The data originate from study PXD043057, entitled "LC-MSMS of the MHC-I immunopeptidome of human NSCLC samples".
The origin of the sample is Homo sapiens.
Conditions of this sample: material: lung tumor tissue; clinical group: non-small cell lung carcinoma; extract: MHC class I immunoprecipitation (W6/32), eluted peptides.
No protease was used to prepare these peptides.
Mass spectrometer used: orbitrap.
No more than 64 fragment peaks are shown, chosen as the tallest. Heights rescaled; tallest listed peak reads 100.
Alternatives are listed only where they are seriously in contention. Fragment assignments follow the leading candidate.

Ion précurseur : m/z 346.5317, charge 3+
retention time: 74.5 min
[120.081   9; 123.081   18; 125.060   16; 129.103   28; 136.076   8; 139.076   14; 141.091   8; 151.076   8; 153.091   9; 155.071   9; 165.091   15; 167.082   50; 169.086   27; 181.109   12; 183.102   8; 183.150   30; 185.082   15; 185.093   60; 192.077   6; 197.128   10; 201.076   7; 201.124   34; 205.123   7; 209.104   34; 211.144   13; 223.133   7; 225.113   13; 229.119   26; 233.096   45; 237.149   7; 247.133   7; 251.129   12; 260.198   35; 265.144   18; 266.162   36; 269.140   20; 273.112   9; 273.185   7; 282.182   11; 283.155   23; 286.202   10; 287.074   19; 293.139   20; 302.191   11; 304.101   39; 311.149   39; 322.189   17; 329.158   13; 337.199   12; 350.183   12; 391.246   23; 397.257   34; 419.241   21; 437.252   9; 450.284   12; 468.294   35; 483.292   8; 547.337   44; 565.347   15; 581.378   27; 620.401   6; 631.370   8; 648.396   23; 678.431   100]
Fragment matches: y2 = 260.198, y3 = 397.257, y4 = 468.294, y5 = 581.378, y6 = 678.431, b2 = 229.119, y4-H2O = 450.284, a2 = 201.124, internal PLA = 282.182, internal LAH = 322.189, internal AHK = 337.199, internal PLAH = 419.241, internal PLAHK = 547.337
Leading candidate: VEMPLAHKL
Estimated probability: 99%
Competing matches: none close
Precursor mass error: -0.6 ppm
Bonds covered: 6 of 8
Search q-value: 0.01
Protein: Serpin H1 (SERPINH1, P50454)
Organism: Homo sapiens
Neutral mass: 1036.573 Da
Residues whose order the peaks leave open: V1-E2, K8-L9